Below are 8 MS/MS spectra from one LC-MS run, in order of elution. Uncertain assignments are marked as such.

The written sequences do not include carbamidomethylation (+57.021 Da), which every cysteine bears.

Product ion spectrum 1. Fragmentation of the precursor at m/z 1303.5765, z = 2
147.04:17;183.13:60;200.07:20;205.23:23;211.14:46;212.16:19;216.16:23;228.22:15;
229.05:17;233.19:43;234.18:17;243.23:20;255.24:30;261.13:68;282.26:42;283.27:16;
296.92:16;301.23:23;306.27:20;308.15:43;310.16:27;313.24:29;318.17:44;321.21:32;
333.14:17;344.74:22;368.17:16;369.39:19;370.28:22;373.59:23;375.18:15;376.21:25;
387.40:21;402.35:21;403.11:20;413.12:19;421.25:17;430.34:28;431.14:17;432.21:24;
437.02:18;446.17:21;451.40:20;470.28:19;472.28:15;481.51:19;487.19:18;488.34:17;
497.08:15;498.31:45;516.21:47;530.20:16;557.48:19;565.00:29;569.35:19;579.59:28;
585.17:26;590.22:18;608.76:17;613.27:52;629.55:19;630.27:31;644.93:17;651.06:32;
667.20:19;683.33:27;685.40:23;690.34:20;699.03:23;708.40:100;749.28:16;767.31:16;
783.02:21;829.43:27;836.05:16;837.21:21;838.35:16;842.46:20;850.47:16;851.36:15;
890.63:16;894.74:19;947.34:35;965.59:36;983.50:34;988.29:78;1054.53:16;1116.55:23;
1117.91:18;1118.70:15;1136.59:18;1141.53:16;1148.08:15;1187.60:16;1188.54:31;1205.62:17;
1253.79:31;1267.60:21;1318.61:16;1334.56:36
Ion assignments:
147.04	y1+
216.16	y2-H2O+
233.19	a2+
243.23	b2-H2O+
261.13	b2+
318.17	b3+
321.21	y3+
432.21	y4-H2O+
516.21	b5-NH3+
613.27	b6-NH3+
630.27	b6+
690.34	y6-H2O+
708.40	y6+
965.59	y8+
988.29	y17++ or y18-H3PO4++
1136.59	y10+
1205.62	y11-H3PO4+
1253.79	p-H3PO4++
1334.56	y12-H3PO4+
Top candidate: LFGTNPIAETEES(+79.97)GNEKEEESSK isolated at M+1
Confidence in the match: highly likely
Could also be: LFGTNPIAET(+79.97)EESGNEKEEESSK isolated at M+1 [less likely]
The fragments leave the site open.
Elemental formula: C105H166N27O48P
Bond coverage: 8 of 22
From protein: Nucleolar protein 12 (NOP12, Q08208)
Location: 172-194

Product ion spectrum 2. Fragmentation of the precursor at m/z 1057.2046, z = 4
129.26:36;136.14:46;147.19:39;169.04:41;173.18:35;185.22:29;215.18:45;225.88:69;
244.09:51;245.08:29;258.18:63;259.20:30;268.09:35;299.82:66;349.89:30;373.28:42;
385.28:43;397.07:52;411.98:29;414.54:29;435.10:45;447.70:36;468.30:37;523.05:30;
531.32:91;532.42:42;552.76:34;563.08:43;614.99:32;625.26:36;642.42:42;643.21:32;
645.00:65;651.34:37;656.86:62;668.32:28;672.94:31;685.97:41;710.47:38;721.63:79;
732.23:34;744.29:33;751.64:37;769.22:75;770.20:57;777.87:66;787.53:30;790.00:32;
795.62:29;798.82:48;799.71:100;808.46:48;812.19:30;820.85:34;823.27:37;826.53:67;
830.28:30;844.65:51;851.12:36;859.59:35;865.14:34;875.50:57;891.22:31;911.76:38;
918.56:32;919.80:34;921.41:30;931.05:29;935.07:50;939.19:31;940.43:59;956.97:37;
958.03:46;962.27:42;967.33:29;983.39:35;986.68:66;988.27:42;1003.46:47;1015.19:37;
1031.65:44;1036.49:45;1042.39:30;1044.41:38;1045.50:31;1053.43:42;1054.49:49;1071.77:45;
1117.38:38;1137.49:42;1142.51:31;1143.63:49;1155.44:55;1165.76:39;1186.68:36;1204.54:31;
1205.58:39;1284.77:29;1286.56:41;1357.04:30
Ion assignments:
147.19	y1+
244.09	b2+
531.32	y5+
532.42	y5+ isotope
732.23	y7+
769.22	b7+
921.41	b9-H2O+
1054.49	b10+
1165.76	b21++
1204.54	y11+
Top candidate: ENEPVAEVADENKM(+15.99)PEDTTDVEQVAS(+79.97)PNDNESNPSEAK isolated at M+1
Confidence in the match: more likely than not
Could also be: ENEPVAEVADENKM(+15.99)PEDT(+79.97)TDVEQVASPNDNESNPSEAK isolated at M+1 [less likely]; ENEPVAEVADENKM(+15.99)PEDTT(+79.97)DVEQVASPNDNESNPSEAK isolated at M+1 [less likely]
The fragments leave the site open.
From protein: Chitin biosynthesis protein CHS5 (CHS5, Q12114)
Location: 287-324

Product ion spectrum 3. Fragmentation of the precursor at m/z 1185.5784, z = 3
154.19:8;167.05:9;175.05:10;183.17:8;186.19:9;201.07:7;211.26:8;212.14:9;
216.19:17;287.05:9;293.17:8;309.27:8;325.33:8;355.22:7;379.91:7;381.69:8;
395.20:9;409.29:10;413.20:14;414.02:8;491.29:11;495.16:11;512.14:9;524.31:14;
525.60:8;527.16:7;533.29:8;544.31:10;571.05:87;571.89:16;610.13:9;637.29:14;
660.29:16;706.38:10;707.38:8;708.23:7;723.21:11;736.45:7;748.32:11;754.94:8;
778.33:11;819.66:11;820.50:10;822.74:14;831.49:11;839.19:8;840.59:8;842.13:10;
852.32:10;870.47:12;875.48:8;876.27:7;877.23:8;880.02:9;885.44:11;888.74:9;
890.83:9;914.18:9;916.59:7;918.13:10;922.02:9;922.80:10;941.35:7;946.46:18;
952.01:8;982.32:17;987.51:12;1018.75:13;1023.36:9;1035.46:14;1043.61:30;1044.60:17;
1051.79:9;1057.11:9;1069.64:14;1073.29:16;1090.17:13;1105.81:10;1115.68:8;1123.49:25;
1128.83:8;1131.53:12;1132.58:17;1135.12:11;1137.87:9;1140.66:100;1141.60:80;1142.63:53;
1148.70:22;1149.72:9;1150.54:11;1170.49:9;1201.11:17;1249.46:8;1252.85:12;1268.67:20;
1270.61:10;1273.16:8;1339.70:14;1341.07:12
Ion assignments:
175.05	y1+
216.19	y3++
571.05	y10++
660.29	y5+
706.38	b7-H3PO4+
875.48	y7+
946.46	y8+
1043.61	y9+
1044.60	y9+ isotope
1140.66	y10+
1141.60	y10+ isotope
1268.67	y11+
1339.70	y12+
Top candidate: NSQIS(+79.97)PPNSQIPINSQTLSQAQPPAQSQTQQR isolated at M+1
Confidence in the match: less likely
Could also be: NSQISPPNSQIPIN(+0.98)S(+79.97)QTLSQAQPPAQSQTQQR [less likely]; NSQISPPNSQIPINS(+79.97)QTLSQ(+0.98)AQPPAQSQTQQR [less likely]; NSQISPPNSQIPINS(+79.97)Q(+0.98)TLSQAQPPAQSQTQQR [less likely]

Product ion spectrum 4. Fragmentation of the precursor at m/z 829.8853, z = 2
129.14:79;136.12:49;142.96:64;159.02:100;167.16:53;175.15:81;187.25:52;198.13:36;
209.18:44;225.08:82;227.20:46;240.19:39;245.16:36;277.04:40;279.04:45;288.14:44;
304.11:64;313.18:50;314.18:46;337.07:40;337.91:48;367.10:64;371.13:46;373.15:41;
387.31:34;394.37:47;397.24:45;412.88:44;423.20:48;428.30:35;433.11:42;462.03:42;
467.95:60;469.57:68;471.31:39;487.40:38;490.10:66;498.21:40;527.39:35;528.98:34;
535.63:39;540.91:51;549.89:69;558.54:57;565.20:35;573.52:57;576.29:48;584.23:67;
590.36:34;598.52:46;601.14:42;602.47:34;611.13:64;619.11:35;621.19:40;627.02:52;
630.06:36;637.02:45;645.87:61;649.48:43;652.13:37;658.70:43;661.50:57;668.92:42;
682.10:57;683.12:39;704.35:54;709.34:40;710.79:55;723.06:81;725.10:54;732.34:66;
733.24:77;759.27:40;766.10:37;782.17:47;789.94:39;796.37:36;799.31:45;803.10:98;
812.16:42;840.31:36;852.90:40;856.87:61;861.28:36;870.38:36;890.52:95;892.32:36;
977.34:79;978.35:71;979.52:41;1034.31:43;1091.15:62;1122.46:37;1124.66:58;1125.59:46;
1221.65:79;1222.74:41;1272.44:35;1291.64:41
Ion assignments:
142.96	a2+
175.15	y1+
304.11	y2+
433.11	y3+
490.10	y4+
619.11	y5+
732.34	y6+
890.52	y8+
977.34	y9+
1124.66	y10+
1125.59	y10+ isotope
1221.65	y11+
1222.74	y11+ isotope
Top candidate: VAVS(+79.97)PFSSALEGEER isolated at M+1
Confidence in the match: almost certain
Elemental formula: C68H109N18O28P
Bond coverage: 10 of 14
From protein: Guanine nucleotide-binding protein subunit beta 2 (GPB2, P39717)
Location: 21-35

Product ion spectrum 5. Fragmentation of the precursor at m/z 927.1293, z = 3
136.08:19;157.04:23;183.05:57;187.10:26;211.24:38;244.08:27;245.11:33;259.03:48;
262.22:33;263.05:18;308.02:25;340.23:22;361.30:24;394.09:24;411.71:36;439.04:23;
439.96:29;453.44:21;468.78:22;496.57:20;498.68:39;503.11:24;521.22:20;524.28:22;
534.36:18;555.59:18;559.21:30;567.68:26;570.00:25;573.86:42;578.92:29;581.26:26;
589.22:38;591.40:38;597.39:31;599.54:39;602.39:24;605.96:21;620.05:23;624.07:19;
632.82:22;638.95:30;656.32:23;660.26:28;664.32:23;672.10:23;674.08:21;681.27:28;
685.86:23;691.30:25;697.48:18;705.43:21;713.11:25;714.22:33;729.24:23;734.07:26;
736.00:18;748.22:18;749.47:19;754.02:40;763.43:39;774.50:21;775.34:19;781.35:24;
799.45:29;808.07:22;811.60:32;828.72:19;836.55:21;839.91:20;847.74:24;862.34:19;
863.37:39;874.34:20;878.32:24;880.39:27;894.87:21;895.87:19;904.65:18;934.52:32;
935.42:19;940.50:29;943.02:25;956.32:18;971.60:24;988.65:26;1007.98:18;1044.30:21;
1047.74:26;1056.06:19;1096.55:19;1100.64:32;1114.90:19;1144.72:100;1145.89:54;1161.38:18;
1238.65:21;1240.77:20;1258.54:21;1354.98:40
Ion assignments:
136.08	Imm-Y
211.24	b3++
262.22	y2+
361.30	y3+
411.71	b6++
498.68	b8++
713.11	b13++
863.37	y8+
934.52	y9+
935.42	y9+ isotope
1047.74	y10+
1100.64	b21-H2O++
1144.72	y11+
1145.89	y11+ isotope
1240.77	y12-NH3+
Top candidate: RTYS(+79.97)FSSSVSGNAPLPLASQSSLVSR isolated at M+1
Confidence in the match: less likely
Could also be: RT(+79.97)YSFSSSVSGNAPLPLASQSSLVSR isolated at M+1 [less likely]; RTYSFS(+79.97)SSVSGNAPLPLASQSSLVSR isolated at M+1 [less likely]; RTY(+79.97)SFSSSVSGNAPLPLASQSSLVSR isolated at M+1 [less likely]
The fragments leave the site open.

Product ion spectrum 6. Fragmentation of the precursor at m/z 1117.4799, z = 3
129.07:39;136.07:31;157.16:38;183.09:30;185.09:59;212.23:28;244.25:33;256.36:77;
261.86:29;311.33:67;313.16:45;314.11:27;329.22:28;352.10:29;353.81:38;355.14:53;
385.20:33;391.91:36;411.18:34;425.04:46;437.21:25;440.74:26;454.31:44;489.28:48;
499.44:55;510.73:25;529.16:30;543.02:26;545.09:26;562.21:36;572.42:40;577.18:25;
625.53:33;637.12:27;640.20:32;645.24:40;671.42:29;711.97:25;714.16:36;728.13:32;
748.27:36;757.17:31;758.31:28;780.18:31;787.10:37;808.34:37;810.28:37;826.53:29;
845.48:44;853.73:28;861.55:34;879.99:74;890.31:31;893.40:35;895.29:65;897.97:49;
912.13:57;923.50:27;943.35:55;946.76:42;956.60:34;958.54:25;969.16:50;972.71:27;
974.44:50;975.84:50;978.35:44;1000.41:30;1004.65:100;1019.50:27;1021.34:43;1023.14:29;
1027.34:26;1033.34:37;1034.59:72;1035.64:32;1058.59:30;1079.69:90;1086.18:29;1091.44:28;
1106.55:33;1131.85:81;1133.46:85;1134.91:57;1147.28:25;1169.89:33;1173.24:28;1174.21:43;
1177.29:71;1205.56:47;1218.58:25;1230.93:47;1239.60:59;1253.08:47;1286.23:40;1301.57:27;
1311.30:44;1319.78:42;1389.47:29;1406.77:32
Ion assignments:
136.07	Imm-Y
311.33	b2+
385.20	y3+
499.44	y4+
671.42	y6+
845.48	y8+
946.76	y9+
958.54	b7+
972.71	b16++ or y19-H2O++
1134.91	y11+
1205.56	y12+
1253.08	b22++
1319.78	y13+
1406.77	y14+
Top candidate: FYS(+79.97)YADMLSDDNNNNVSNATSTSSTANPLR isolated at M+1
Confidence in the match: about even
Could also be: FYSY(+79.97)ADMLSDDNNNNVSNATSTSSTANPLR isolated at M+1 [less likely]; FYSYADMLS(+79.97)DDNNNNVSNATSTSSTANPLR isolated at M+1 [less likely]; FY(+79.97)SYADMLSDDNNNNVSNATSTSSTANPLR isolated at M+1 [less likely]
The fragments leave the site open.
From protein: Protein VHS2 (VHS2, P40463)
Location: 200-229

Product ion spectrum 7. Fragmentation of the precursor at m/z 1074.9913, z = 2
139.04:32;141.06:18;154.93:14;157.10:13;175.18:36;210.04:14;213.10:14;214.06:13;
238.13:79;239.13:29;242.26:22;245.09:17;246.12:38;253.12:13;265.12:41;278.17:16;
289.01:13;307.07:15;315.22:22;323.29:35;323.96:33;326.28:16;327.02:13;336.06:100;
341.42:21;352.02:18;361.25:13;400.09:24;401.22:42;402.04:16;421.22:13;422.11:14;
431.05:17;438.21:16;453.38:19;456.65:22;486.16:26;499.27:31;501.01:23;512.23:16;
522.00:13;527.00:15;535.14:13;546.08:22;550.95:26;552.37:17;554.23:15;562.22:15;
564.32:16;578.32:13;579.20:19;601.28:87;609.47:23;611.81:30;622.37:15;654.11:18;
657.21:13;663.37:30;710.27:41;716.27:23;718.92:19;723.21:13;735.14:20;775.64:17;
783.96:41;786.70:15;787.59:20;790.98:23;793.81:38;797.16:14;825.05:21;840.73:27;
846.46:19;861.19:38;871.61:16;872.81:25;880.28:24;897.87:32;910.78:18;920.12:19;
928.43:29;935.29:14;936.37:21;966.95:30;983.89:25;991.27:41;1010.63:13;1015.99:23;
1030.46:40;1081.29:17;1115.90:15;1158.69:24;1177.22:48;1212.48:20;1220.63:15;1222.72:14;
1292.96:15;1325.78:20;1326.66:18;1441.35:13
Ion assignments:
157.10	y1-H2O+
175.18	y1+
238.13	b3-H3PO4+
265.12	b2+
336.06	b3+
401.22	y3+
402.04	y3+ isotope
421.22	a4+
431.05	b4-H2O+
438.21	b5-H3PO4+
601.28	y5+
663.37	y11++
716.27	y6+
936.37	y8+ or b9+
991.27	y18++
1212.48	y10+ or b11+
1325.78	y11+
1326.66	y11+ isotope
Top candidate: S(+79.97)PAISSAELFEGYDSLPER isolated at M+1
Confidence in the match: almost certain
Elemental formula: C91H139N22O36P
Bond coverage: 8 of 18
From protein: Protein SKG3 (SKG3, Q06315)
Location: 466-484

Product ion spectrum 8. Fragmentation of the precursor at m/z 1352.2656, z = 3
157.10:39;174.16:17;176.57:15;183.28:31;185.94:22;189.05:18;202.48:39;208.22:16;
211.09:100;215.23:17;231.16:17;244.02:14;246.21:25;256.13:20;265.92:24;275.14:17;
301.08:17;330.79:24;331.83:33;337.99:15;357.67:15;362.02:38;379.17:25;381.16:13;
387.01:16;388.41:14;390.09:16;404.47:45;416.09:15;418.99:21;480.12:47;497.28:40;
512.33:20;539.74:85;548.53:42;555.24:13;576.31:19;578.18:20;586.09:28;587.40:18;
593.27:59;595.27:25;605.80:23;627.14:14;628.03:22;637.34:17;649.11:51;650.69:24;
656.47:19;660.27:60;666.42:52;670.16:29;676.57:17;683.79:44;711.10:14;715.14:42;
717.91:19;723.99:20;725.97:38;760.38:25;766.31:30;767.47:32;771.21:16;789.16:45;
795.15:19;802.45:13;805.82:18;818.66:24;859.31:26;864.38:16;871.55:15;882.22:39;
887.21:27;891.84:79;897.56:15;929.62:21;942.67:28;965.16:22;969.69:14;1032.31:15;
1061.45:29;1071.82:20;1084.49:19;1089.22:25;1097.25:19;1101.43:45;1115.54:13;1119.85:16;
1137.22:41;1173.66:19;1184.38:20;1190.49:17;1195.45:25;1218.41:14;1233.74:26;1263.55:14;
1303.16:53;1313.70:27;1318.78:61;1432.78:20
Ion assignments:
211.09	b2-H2O+
275.14	y2+
330.79	y6++
388.41	y3+
576.31	b5-NH3+
593.27	b5+
660.27	y6+
789.16	y20+++
1032.31	b9+
1218.41	b11+
1233.74	y21++
1318.78	y12+
1432.78	b13+
Top candidate: DISNYDPLNGEVDGVTS(+79.97)DDEDEYIEETDALGNTIKK isolated at M+1
Confidence in the match: less likely
Could also be: DISNYDPLNGEVDGVTSDDEDEYIEET(+79.97)DALGNTIKK isolated at M+1 [less likely]; DISNYDPLNGEVDGVT(+79.97)SDDEDEYIEETDALGNTIKK isolated at M+1 [less likely]; DISNYDPLNGEVDGVTSDDEDEY(+79.97)IEETDALGNTIKK isolated at M+1 [less likely]
The fragments leave the site open.

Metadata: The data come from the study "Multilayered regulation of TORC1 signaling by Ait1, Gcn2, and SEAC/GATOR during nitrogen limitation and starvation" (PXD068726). Derived from Saccharomyces cerevisiae. Digestion: trypsin. The mass spectrometer used for acquisition was Orbitrap Fusion Lumos. Low-resolution MS/MS; allow 0.5 m/z on fragment masses.